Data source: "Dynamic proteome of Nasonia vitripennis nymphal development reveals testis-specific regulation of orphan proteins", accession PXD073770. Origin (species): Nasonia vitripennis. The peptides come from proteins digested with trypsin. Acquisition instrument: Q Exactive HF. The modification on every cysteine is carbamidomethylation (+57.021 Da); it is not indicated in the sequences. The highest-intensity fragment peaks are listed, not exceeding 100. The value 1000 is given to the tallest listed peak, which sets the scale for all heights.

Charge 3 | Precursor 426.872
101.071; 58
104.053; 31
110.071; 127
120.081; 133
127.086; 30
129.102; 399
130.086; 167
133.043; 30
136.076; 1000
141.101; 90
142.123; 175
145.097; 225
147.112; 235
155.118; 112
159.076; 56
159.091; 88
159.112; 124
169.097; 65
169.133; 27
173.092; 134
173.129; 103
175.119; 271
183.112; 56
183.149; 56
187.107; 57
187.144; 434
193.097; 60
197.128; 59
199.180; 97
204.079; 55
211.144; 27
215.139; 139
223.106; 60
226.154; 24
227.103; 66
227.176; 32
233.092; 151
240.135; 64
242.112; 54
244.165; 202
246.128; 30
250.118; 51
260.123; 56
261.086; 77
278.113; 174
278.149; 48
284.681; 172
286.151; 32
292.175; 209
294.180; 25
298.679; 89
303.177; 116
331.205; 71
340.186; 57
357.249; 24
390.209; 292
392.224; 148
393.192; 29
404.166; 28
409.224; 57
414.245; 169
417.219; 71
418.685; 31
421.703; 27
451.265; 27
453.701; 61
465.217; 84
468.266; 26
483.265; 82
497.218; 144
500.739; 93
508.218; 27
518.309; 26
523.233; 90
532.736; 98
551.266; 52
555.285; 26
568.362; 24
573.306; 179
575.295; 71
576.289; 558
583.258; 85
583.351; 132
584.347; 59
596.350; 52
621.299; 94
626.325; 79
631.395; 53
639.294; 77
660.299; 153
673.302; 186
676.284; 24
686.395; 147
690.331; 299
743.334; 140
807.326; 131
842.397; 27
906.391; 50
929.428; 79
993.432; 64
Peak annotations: 104.053 is M immonium, 110.071 is H immonium, 129.102 is y1-H2O+, 130.086 is y1-NH3+, 147.112 is y1+, 187.144 is a2+, 197.128 is b2-H2O+, 215.139 is b2+, 278.149 is y2+, 404.166 is y7++, 421.703 is y8-CH4SO++, 453.701 is y8++, 465.217 is y9-CH4SO++, 497.218 is y9++, 500.739 is y10-CH4SO++, 523.233 is y5+, 532.736 is y10++, 583.258 is y11++, 660.299 is y6+, 743.334 is y7-CH4SO+, 807.326 is y7+, 842.397 is y8-CH4SO+, 906.391 is y8+, 929.428 is y9-CH4SO+, 993.432 is y9+
Proposed peptide: ITASVM[Oxidation]HMGGMK (0.95)
Chemical formula: C52H91N15O16S3; Calculated mass: 1277.5930 Da; Explained intensity: 27%; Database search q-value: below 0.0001